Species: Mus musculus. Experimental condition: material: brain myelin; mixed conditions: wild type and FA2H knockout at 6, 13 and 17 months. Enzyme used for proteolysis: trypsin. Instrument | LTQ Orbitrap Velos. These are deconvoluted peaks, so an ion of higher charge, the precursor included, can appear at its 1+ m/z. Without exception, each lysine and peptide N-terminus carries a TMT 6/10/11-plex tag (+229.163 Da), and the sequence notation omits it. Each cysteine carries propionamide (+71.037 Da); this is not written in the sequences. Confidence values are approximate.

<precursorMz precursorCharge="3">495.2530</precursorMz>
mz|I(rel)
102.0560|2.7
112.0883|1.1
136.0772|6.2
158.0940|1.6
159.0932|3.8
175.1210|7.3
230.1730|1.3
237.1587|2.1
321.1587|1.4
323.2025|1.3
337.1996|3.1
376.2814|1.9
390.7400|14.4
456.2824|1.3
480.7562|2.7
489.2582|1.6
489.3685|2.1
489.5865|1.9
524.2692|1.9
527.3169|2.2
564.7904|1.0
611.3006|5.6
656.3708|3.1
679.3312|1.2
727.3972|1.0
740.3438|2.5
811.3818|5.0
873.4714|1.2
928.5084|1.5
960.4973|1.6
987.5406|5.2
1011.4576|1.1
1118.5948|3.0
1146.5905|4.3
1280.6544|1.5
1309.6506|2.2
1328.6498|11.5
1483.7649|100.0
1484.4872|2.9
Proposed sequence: SRAEAESWYR [99%]
Precursor mass error: -3.1 ppm; Intensity explained: 79%; Stretches of unproven order: S1-R2, A3-E4
Annotation:
imm(E) 102.0560
imm(R-NH3) 112.0883
imm(Y) 136.0772
y1-NH3 158.0940
imm(W) 159.0932
y1 175.1210
whole tag 230.1730
b2^2 237.1587
y2-NH3 321.1587
b4^2 337.1996
b2-NH3 456.2824
b7^2 480.7562
precursor-H2O^3 489.2582
precursor-NH3^3 489.5865
y3 524.2692
b3-NH3 527.3169
b8-H2O^2 564.7904
y4 611.3006
b5-NH3 727.3972
y5 740.3438
y6 811.3818
b6 873.4714
b7 960.4973
y8 1011.4576
a8 1118.5948
b8 1146.5905
b9 1309.6506
precursor 1483.7649